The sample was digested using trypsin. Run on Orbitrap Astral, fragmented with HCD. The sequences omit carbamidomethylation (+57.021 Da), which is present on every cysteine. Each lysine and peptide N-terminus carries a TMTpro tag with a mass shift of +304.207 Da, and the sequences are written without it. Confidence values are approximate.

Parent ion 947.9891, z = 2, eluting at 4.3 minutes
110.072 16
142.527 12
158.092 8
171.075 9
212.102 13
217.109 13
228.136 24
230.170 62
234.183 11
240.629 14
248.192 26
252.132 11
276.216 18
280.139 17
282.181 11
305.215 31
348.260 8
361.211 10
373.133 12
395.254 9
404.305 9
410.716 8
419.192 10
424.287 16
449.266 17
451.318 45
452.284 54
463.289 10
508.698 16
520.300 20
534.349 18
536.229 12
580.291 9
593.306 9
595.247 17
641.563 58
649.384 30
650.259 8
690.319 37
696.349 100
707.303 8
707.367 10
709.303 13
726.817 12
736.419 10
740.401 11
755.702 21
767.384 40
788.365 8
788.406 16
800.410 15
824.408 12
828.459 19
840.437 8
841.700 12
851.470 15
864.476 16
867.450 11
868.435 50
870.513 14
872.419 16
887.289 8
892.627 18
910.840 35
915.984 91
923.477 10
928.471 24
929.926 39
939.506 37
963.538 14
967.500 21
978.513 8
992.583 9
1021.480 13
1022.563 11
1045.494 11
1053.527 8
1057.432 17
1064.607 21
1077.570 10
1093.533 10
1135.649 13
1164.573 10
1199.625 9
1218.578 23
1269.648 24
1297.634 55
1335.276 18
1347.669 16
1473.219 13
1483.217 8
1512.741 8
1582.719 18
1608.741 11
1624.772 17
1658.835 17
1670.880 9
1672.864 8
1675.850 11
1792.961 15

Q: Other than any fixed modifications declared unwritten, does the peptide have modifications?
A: Yes, it has oxidation on M10.

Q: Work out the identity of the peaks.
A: 451.318: y1 +K, 800.410: y4 +SDM[+15.9949], 928.471: y5 +Q, 1199.625: y8 +ATV, 452.284: b1 +F, 696.349: b3 +ED, 767.384: b4 +A, 868.435: b5 +T, 967.500: b6 +V, 1297.634: b9 +QSD, 649.384: y3-CH4SO, 864.476: y5-CH4SO, 963.538: y6-CH4SO, 1164.573: b8-H2O, 424.287: a1, 840.437: a5, 939.506: a6, 915.984: precursor-CH4SO²⁺, 305.215: intact tag

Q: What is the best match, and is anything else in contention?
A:
1) FEDATVQSDM[+15.9949]K	99%